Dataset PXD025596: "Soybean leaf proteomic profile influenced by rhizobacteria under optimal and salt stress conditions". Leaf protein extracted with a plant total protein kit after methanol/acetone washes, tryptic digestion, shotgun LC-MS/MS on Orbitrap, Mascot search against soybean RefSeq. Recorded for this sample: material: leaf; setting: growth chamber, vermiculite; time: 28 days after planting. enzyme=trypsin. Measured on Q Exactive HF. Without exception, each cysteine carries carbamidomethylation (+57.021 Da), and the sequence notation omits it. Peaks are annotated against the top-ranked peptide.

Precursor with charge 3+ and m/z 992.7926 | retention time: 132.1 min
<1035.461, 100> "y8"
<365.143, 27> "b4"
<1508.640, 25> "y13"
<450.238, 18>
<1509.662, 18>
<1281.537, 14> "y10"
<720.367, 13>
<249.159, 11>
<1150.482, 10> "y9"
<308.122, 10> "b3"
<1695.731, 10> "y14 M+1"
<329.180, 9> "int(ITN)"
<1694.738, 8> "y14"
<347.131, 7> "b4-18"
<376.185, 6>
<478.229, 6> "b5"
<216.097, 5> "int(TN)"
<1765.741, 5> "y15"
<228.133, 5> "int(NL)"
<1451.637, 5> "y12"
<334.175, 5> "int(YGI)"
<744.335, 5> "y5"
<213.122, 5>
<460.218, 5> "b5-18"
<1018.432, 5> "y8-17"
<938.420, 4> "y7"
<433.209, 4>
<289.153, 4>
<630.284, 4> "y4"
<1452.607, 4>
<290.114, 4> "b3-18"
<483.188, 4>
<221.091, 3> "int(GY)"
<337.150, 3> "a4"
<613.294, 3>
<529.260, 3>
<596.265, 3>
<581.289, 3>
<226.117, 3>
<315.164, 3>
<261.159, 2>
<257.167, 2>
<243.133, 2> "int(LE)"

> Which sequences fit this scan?
SGYGIYITNLEAWGGLMDPGHNYYER, 99%

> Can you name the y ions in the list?
y4, y5, y7, y8, y9, y10, y12, y13, y14 and y15.

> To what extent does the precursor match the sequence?
Error +0.4 ppm vs. calculated m/z 992.7922.

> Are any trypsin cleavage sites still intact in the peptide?
No.

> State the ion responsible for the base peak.
The peak at m/z 1035.461 is y8: the last 8 residues (PGHNYYER), charge 1+.